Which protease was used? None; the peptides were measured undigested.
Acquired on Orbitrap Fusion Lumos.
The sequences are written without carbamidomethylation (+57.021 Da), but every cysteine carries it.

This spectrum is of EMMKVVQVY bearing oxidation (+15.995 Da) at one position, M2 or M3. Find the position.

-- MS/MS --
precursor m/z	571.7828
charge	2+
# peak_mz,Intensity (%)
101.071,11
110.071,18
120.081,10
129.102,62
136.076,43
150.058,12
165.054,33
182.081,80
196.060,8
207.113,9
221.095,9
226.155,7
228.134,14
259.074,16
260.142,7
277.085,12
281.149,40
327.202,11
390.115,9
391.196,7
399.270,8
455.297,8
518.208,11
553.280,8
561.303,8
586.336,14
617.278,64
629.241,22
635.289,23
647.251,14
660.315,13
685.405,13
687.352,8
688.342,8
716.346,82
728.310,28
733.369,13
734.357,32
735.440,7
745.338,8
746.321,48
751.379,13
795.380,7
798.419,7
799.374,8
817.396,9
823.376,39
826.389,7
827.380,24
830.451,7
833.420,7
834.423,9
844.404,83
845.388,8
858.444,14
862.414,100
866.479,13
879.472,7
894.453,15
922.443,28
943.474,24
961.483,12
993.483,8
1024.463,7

The modification must be on M2, not on M3, to fit b2 at 277.085 and y7 at 866.479. With the modification at M2, the peptide reads EM[Oxidation]MKVVQVY.

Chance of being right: 0.99
Assigned peaks:
101.071 immonium Q
136.076 immonium Y
182.081 y1
228.134 internal VQ
259.074 b2-H2O
260.142 internal MK
277.085 b2
281.149 y2
327.202 internal VVQ
390.115 b3-H2O
391.196 y3-H2O
455.297 internal KVVQ
518.208 b4-H2O
617.278 b5-H2O
635.289 b5
716.346 b6-H2O
734.357 b6
735.440 y6
798.419 b7-CH4SO
834.423 a7
844.404 b7-H2O
845.388 b7-NH3
862.414 b7
866.479 y7
943.474 b8-H2O
961.483 b8